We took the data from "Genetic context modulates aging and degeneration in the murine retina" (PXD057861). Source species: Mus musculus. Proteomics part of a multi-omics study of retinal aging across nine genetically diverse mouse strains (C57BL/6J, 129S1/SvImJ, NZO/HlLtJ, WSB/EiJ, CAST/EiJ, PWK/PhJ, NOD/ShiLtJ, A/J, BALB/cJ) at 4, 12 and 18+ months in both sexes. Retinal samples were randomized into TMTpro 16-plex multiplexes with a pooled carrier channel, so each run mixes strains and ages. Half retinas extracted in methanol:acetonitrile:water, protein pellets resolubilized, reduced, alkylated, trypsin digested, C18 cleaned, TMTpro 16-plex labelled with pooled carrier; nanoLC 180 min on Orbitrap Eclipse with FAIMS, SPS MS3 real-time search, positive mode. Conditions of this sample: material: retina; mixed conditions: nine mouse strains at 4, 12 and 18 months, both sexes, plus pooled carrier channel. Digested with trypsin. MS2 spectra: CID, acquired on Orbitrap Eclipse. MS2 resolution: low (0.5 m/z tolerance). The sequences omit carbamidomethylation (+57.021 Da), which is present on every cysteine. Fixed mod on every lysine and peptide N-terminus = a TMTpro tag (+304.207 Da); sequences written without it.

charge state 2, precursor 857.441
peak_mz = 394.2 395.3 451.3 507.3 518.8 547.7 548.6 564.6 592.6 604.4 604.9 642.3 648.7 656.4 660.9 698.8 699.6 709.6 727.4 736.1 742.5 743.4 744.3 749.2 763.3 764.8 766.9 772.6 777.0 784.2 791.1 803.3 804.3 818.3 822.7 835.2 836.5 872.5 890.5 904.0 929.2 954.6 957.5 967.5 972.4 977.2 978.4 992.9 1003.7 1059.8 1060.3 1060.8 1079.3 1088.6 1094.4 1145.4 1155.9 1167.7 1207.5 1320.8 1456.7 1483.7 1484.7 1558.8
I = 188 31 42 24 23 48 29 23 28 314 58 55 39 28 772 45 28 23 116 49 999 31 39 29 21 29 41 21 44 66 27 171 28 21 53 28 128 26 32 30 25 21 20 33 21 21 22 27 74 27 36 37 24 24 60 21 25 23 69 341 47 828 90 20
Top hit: YSTFSGFLLYPD
Match confidence: tentative, 50%
Close rivals: YSTFSGFIIYPD [tentative, 50%]
Observed mass: 1712.867 Da
Marked peaks under the best match: 394.2 y3; 395.3 y3 isotope; 507.3 y4; 656.4 b3; 803.3 b4; 804.3 b4 isotope; 872.5 b5-H2O; 890.5 b5; 1094.4 b7; 1207.5 b8; 1320.8 b9; 1483.7 b10; 1484.7 b10 isotope